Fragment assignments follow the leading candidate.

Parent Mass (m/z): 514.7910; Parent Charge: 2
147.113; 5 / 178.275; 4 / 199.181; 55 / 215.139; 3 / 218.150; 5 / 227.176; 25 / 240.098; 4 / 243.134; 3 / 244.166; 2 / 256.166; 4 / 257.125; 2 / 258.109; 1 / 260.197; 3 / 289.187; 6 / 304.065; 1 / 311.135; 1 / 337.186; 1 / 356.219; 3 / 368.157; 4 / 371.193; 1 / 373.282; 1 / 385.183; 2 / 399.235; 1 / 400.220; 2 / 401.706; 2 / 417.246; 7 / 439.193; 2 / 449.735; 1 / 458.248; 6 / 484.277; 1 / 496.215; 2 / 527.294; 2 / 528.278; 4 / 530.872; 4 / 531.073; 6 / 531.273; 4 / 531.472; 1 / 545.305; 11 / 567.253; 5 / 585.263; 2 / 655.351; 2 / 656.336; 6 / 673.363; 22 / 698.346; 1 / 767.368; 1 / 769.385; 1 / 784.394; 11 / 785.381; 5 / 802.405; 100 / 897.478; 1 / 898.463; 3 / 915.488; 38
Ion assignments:
147.113	y1
199.181	a2
215.139	LE-CO internal
218.150	y2
227.176	b2
240.098	EQ-H2O internal
243.134	LE internal
257.125	QQ internal
258.109	EQ internal
289.187	y3
337.186	y6++
356.219	b3
371.193	LEQ internal
385.183	QQQ internal
399.235	y4-H2O
400.220	y4-NH3
401.706	y7++
417.246	y4
449.735	y8-NH3++
458.248	y8++
484.277	b4
528.278	y5-NH3
545.305	y5
656.336	y6-NH3
673.363	y6
784.394	y7-H2O
785.381	y7-NH3
802.405	y7
897.478	y8-H2O
898.463	y8-NH3
915.488	y8
Leading candidate: ILEQQQAAK - 99%
Modified residues: none; Formula: C44H77N13O15; Calculated monoisotopic mass: 1027.5662 Da; Share of listed intensity explained: 86%; Bonds covered: 8 of 8; Neutral mass: 1027.567 Da

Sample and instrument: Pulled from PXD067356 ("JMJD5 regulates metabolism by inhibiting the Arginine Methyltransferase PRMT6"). Species listed for the study: Homo sapiens and Mus musculus. Recorded for this sample: genotype: JMJD5 wild type. The protease here was trypsin. Peptides were fragmented with HCD and the spectra were recorded on Orbitrap Fusion Lumos.